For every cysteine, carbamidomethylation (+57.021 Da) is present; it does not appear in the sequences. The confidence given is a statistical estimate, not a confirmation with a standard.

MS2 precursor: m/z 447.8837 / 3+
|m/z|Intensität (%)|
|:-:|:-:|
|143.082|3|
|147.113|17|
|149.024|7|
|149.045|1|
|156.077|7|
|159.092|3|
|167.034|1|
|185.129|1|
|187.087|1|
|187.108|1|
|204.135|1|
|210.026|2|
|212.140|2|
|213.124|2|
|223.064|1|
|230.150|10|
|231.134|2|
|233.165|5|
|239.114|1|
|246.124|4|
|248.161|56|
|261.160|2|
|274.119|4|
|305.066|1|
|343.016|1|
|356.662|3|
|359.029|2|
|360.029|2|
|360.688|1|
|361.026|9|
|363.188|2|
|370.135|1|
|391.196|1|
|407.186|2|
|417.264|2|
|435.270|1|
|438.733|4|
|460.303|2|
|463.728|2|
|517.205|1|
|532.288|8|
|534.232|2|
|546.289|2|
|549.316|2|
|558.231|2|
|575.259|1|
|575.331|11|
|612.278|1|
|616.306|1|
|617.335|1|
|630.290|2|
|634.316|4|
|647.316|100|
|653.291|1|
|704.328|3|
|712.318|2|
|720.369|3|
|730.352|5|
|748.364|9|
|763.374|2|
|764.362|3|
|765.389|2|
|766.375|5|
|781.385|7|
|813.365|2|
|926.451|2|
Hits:
#1 AASWLTHQGSFH	fairly confident, 85%
PTMs: none; Formula: C61H84N18O17; Calculated mass: 1340.6262 Da; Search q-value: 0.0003; Protein match: Complement C4-B (C4b, P01029); Species: Mus musculus; Observed mass: 1340.629 Da; Stretches of unproven order: S3-W4, Q8-F11
Assignments:
- 156.077: y1
- 575.259: y5
- 712.318: y6
- 356.662: y6++
- 813.365: y7
- 407.186: y7++
- 926.451: y8
- 463.728: y8++
- 143.082: b2
- 558.231: y5-NH3
- 159.092: W immonium

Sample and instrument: Derived from Mus musculus. The study tests how amyloid pathology in the 5xFAD Alzheimer's disease mouse model changes the cerebrospinal fluid proteome, using an improved CSF collection method. CSF from 7-month-old 5xFAD mice and wild-type littermates (n = 5 each) was analysed by label-free LC-MS/MS with both data-dependent and data-independent acquisition. 5 µL CSF digested with LysC/trypsin in ammonium bicarbonate with deoxycholate, reduced and alkylated, STAGE-tip C18 desalting; EASY-nLC 1000, 120 min gradient, Q Exactive HF, DDA and DIA; label-free quantification. Recorded for this sample: material: cerebrospinal fluid. Peptides were generated by digestion with trypsin. Instrument and fragmentation method: Q Exactive HF, HCD.